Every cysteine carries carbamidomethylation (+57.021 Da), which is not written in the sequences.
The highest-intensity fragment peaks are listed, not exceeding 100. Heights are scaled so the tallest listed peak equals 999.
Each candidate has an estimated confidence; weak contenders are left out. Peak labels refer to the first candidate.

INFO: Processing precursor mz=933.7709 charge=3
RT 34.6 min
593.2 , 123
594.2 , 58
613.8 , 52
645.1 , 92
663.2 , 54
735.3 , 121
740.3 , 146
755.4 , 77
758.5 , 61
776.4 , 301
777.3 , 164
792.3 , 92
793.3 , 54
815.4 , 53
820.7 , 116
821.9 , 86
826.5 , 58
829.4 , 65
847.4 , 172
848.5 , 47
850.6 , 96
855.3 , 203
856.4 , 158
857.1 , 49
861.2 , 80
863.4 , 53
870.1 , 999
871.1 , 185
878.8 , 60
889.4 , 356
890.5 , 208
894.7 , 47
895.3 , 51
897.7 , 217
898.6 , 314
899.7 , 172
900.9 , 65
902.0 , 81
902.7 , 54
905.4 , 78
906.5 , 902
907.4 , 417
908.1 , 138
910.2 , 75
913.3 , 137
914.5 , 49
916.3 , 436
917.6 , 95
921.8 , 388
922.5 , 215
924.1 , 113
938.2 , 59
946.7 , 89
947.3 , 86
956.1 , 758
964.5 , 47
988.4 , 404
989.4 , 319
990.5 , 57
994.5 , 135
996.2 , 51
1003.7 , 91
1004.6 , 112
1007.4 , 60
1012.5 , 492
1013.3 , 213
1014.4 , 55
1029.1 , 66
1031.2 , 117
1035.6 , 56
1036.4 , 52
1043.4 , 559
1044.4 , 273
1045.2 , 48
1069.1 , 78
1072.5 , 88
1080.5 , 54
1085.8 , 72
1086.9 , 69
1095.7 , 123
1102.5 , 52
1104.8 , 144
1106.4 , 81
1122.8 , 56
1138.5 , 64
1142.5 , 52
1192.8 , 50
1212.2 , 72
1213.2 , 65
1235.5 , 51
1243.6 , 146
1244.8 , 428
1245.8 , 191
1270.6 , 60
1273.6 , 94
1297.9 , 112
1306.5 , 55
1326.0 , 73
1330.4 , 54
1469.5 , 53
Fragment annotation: 593.2 y5, 594.2 y5 iso1, 663.2 b6, 735.3 y13++, 740.3 y6, 776.4 b7, 777.3 b7 iso1, 792.3 y14++, 829.4 b15++, 855.3 y7, 870.1 b16-H2O++, 889.4 b8, 890.5 b8 iso1, 906.5 y16++, 922.5 b17++, 956.1 y17++, 988.4 b9, 989.4 b9 iso1, 1012.5 y18++, 1043.4 y9, 1044.4 y9 iso1, 1069.1 y19++, 1102.5 b10, 1104.8 y20++, 1142.5 y10, 1243.6 y11, 1469.5 y13
Rank 1: ELGYEAIIVNNNPETVSTDFDTSDR
Confidence: 99%
Modifications: none | Error: +0.9 ppm | Share of listed intensity explained: 49% | Backbone bonds with an ion: 15 of 24 | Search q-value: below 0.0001 | From protein: Carbamoyl phosphate synthase large chain (carB, A0ABT5UR16) | Species: Eubacterium limosum | Observed mass: 2798.291 Da

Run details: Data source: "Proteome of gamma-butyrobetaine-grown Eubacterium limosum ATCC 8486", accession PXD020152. organism=Eubacterium limosum. Experimental condition: strain: ATCC 8486; genome: CP019962.1; material: cells; treatment: gamma-butyrobetaine as growth substrate; dose: 50 mM; medium: defined anaerobic low salt medium. Proteins were cut into peptides with trypsin. What were the spectra measured on? Orbitrap Fusion. Low-resolution MS/MS; allow 0.5 m/z on fragment masses.